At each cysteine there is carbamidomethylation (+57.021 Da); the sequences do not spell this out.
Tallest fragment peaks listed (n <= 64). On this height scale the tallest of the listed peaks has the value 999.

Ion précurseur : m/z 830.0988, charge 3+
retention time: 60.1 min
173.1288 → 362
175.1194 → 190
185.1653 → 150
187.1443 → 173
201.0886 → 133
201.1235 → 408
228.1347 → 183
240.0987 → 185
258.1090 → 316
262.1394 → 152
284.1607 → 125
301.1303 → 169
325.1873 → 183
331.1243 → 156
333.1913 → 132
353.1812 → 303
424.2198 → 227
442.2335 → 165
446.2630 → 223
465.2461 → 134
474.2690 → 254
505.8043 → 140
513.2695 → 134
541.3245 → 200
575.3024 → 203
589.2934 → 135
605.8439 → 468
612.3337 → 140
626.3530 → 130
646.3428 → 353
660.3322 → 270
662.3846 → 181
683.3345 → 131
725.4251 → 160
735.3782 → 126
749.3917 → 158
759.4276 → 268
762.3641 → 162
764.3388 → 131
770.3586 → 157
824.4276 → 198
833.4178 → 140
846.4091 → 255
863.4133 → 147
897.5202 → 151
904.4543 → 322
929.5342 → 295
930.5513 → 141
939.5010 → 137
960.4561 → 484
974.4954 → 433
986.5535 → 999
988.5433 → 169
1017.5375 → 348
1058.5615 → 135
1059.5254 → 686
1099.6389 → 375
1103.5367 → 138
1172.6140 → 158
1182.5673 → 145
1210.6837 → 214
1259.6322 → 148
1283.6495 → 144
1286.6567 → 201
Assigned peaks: {"262.14": "y2+ +DK", "446.26": "y4+ +AL", "575.30": "y5+ +E", "646.34": "y6+ +A", "759.43": "y7+ +I", "929.53": "y9+ +GL", "986.55": "y10+ +G", "1099.64": "y11+ +I", "258.11": "b2+ +EQ", "442.23": "b4+ +IA", "1059.53": "b11+", "240.10": "b2-H2O+", "353.18": "b3-H2O+", "424.22": "b4-H2O+", "683.33": "b7-H2O+", "824.43": "parent-NH3+++", "228.13": "int IGG", "331.12": "int SAGD"}
Proposed peptide: EQIASTASISAGDSAIGGLIAEALDK
Est. probability: 90%
Alternatives: n/a
Mods: none; Chemical formula: C105H178N28O41; Calculated monoisotopic mass: 2487.2704 Da; Explained intensity: 37%; Bond coverage: 11 of 25; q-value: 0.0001

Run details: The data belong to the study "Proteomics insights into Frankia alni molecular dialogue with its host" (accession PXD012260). The sample material stems from Frankia alni ACN14a. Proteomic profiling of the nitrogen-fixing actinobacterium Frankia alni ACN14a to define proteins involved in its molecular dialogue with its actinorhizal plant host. Conditions of this sample: strain: ACN14a. Digested with trypsin. The mass spectrometer was Q Exactive.